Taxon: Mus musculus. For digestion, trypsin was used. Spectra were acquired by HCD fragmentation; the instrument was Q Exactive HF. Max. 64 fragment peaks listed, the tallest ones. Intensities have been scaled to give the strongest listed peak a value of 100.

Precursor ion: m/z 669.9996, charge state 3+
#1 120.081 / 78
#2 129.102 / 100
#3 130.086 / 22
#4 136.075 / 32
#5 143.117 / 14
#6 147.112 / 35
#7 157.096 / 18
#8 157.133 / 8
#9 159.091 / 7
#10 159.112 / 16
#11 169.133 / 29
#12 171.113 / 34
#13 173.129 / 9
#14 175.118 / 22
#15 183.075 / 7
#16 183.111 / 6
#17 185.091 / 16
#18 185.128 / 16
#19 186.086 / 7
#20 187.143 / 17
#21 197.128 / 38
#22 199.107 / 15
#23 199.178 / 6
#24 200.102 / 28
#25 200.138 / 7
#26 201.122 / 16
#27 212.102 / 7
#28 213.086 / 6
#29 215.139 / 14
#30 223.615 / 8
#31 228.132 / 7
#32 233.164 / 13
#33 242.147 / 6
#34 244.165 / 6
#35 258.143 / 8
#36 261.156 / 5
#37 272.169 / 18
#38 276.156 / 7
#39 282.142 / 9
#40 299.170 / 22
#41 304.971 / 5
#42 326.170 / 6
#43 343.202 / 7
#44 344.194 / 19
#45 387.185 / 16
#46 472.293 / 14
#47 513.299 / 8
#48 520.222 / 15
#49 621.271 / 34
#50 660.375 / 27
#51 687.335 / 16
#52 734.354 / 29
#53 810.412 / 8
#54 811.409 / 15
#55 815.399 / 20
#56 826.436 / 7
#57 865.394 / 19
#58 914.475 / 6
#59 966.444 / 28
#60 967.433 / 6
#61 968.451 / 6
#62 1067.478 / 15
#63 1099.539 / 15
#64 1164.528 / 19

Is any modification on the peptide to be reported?
Negative.

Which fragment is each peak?
147.112 [y1] | 276.156 [y2] | 520.222 [y4] | 621.271 [y5] | 734.354 [y6] | 865.394 [y7] | 966.444 [y8] | 1067.478 [y9] | 1164.528 [y10] | 513.299 [b5] | 660.375 [b6] | 129.102 [y1-H2O] | 130.086 [y1-NH3] | 258.143 [y2-H2O] | 387.185 [y3-H2O] | 299.170 [b3-H2O] | 199.107 [b4-NH3++] | 826.436 [b8-H2O] | 282.142 [internal-PSP] | 344.194 [internal-PVF] | 472.293 [internal-KPVF] | 120.081 [immonium F]

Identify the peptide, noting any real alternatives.
  STKPVFPSPTTMLTDEEK (secure, 99%)

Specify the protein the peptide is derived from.
Ubiquitin carboxyl-terminal hydrolase 8 (Usp8, Q80U87), residues 439 to 456.

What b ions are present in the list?
b5 and b6.

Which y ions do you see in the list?
y1, y2, y4, y5, y6, y7, y8, y9 and y10.

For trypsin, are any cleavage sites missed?
Count: 0.